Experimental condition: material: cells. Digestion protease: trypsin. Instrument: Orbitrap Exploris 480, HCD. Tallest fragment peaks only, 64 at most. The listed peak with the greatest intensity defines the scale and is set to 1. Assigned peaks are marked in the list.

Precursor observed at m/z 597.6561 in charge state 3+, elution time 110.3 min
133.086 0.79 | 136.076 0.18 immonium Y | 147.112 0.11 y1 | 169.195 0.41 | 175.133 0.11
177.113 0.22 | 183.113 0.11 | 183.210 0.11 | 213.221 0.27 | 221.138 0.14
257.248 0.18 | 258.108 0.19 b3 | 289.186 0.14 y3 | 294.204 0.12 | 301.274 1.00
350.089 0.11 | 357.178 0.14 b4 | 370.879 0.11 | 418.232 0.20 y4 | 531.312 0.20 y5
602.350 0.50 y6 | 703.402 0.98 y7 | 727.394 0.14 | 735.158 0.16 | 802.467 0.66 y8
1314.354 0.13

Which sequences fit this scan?
AADVYAVDALVTAIEAAK
Probability correct: 99%
Could also be: none found